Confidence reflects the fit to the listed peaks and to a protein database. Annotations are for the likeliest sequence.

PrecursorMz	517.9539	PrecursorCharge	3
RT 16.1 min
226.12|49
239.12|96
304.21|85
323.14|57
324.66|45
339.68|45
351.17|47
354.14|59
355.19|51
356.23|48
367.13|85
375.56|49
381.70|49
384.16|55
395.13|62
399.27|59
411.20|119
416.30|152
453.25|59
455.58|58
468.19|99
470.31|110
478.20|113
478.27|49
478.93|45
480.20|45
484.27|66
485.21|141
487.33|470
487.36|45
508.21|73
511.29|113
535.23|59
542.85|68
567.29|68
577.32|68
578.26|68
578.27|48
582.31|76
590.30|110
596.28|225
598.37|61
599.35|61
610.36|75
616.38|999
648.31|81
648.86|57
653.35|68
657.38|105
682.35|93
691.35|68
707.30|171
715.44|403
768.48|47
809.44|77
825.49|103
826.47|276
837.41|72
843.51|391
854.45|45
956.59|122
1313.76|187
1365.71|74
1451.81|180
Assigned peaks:
m/z 616.38: y5
m/z 487.33: y4
m/z 715.44: y6
m/z 843.51: y7
m/z 826.47: y7-NH3
m/z 596.28: b5
m/z 1313.76: y11
m/z 416.30: y3
m/z 956.59: y8
m/z 470.31: y4-NH3
m/z 657.38: y11++
m/z 825.49: y7-H2O
m/z 468.19: b4
m/z 239.12: b2
m/z 367.13: internal HDN
m/z 837.41: b7
m/z 542.85: y9++
m/z 691.35: b6-H2O
m/z 484.27: y12+++
m/z 599.35: y5-NH3
m/z 598.37: y5-H2O
m/z 354.14: b3
m/z 399.27: y3-NH3
m/z 648.86: y11-NH3++
m/z 578.27: b5-H2O
m/z 356.23: internal NKL
Peptide call: THDNKLQVEAIKR (0.99)
Mods: none
Mass error: -8.4 ppm
Share of listed intensity explained: 61%
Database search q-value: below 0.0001
From protein: Aspartate carbamoyltransferase regulatory chain (pyrI, P0A7F5)
Order not fixed by the main ion series: I11-R13

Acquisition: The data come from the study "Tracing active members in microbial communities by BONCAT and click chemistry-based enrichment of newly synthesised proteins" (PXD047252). Species in the dataset: Saccharomyces cerevisiae and Escherichia coli str. K-12 substr. W3110. Conditions of this sample: extract: newly synthesised protein eluate (amino acid-blocked streptavidin beads). The digest was prepared with trypsin. Spectra from Bruker Daltonics timsTOF series.